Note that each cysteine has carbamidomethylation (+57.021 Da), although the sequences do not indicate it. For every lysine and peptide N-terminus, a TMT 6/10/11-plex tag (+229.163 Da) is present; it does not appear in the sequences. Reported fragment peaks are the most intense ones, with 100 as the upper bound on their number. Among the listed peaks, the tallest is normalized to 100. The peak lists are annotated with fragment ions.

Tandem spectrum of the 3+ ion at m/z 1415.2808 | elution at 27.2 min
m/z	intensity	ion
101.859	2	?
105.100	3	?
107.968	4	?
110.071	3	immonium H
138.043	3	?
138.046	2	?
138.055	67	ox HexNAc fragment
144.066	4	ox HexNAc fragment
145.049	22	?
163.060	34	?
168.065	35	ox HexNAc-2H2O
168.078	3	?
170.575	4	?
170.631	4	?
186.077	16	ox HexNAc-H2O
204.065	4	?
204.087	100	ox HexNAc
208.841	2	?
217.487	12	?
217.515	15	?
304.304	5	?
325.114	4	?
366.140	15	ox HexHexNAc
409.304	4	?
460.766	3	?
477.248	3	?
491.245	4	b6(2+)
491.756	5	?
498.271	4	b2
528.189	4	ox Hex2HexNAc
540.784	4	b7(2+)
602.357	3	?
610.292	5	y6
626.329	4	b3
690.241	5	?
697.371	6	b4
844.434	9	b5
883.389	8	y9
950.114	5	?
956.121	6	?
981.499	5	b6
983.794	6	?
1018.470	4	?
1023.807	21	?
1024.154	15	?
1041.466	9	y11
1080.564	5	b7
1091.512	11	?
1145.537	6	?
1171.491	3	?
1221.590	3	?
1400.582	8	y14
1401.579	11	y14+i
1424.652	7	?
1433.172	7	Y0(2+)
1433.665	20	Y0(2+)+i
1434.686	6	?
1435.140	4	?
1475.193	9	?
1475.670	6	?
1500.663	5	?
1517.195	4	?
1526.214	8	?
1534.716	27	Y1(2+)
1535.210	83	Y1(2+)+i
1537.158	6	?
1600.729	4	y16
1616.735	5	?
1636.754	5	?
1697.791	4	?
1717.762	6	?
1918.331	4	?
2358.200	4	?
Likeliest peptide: MHQAFHVN(+1378.48)ATVTEEGTGSEFSGSGR
Confidence: good, 90%
Modified residues: an N-glycan of composition HexNAc2Hex6 on N8 | Calculated mass: 4242.8107 Da | Matched intensity: 60% | Bonds covered: 11 of 24 | Precursor neutral mass: 4242.821 Da | Order not fixed by the main ion series: M1-H2, N8-A9, T10-V11, T12-E14, G15-T16, G17-E19, F20-R25

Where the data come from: Organism: Rattus norvegicus. Sample conditions: material: adenohypophysis; multiplexed conditions: negative control and GnRH (gonadorelin) treated. Cleaved with trypsin. MS/MS on Q Exactive HF, fragmentation by HCD.